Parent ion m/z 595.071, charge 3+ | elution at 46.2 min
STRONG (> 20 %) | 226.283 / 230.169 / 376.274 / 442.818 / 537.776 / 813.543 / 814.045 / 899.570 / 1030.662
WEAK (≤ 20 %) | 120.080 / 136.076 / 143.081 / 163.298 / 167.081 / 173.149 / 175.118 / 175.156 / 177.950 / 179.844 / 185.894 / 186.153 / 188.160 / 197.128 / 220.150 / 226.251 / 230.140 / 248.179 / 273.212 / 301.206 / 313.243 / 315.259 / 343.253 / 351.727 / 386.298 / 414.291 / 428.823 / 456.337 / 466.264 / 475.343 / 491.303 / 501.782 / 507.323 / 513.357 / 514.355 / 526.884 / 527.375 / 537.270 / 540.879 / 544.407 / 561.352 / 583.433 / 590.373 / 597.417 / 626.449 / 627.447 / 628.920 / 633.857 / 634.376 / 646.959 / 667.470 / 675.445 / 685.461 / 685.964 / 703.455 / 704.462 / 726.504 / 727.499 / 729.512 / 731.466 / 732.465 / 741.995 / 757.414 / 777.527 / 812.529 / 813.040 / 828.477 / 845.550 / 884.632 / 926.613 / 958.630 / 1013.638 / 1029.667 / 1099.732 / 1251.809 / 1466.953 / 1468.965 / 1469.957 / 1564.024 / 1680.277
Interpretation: [+229.1629]-AIIK[+229.1629]PVIVDK[+229.1629], probability 0.99
Chemical formula: C76[13C]12H154N15[15N]3O19
Observed mass: 1782.191 Da
Assignments: 230.169 tag ion, 376.274 y1, 899.570 y6, 442.818 b4++, 597.417 b7++, 590.373 y3, 301.206 b1, 414.291 b2, 540.879 b6++, 704.462 b9++, 527.375 b3, 703.455 y4, 491.303 y2, 273.212 a1, 628.920 y7++, 741.995 y9++, 646.959 b8++, 386.298 a2, 884.632 b4, 685.964 y8++ isotope, 667.470 internal IK[+229.1629]PV, 685.461 y8++

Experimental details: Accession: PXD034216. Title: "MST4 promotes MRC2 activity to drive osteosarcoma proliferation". Species: Homo sapiens. Experimental condition: strain: SaOS-2; material: osteosarcoma cells; tmt mix: MST4 overexpression and empty vector control, three replicates each. Protease for the digest: trypsin. The mass spectrometer used was Orbitrap Fusion, with HCD as the fragmentation method.